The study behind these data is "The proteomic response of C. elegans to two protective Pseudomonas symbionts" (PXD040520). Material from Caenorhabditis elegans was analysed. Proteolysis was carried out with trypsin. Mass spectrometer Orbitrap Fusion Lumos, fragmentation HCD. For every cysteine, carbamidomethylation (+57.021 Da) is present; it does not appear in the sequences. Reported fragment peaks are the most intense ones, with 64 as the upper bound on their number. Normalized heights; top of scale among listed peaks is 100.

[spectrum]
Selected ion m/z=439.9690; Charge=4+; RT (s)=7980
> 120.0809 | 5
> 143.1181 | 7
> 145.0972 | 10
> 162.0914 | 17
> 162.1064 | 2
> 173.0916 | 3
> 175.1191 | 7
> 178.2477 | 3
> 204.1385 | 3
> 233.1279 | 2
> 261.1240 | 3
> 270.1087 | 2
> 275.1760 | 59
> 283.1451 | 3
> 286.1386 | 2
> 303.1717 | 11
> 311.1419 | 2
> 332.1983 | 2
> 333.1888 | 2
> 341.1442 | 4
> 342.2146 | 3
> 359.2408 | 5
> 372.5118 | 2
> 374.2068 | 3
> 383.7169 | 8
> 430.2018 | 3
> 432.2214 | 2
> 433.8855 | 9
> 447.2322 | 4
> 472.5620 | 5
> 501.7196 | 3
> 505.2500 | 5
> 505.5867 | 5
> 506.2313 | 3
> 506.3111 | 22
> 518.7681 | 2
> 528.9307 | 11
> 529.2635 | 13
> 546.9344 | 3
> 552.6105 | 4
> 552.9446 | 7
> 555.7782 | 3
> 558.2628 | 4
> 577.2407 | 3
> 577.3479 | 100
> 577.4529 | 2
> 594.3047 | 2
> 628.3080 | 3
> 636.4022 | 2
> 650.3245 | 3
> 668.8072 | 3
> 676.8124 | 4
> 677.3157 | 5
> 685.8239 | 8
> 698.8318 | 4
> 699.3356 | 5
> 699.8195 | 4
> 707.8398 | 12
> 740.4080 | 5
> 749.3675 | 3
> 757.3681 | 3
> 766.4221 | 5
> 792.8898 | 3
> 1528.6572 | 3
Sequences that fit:
1) TAAVDALLIEQFNTGR with a calcium ion in place of two protons (+37.947 Da); the site is not settled	fairly confident
Protein match: Small ribosomal subunit protein eS8 (rps-8, P48156) | Residues: 155-170 | Organism: Caenorhabditis elegans
Annotated peaks: 175.1191 [y1+], 333.1888 [y3+], 447.2322 [y4+], 594.3047 [y5+], 501.7196 [y8++], 558.2628 [y9++], 650.3245 [y11++], 707.8398 [y12++], 757.3681 [y13++], 792.8898 [y14++], 173.0916 [b2+], 529.2635 [b6+], 430.2018 [y4-NH3+], 698.8318 [y12-H2O++], 145.0972 [a2+], 120.0809 [imm(F)], 699.3356 [y12-H2O++ iso1]